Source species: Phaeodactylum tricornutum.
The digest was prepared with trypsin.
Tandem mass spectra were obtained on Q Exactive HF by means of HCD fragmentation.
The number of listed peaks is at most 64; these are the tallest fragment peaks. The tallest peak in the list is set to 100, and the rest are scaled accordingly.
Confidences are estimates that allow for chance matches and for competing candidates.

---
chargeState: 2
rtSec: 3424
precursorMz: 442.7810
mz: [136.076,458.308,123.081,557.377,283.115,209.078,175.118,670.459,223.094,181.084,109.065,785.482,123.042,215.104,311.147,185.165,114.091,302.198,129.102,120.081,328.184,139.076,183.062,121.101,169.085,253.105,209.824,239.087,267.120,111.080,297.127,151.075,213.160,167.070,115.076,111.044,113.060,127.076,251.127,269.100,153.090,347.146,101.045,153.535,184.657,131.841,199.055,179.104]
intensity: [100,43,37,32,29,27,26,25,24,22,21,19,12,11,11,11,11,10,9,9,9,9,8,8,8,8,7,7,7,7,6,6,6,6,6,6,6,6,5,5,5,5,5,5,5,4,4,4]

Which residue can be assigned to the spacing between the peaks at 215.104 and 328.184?
The step is 113.080; leucine or isoleucine (L/I) has residue mass 113.084 and matches it.

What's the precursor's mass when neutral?
The calculation (m/z − 1.00728) × 2 returns 883.547 Da.

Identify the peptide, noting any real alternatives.
VDLVVLAR, probability 0.99

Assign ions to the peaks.
458.31 [y4], 557.38 [y5], 175.12 [y1], 670.46 [y6], 785.48 [y7], 215.10 [b2], 328.18 [b3]

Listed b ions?
b2 and b3.

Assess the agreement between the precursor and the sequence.
The deviation from the calculated m/z of 442.7818 is -1.9 ppm.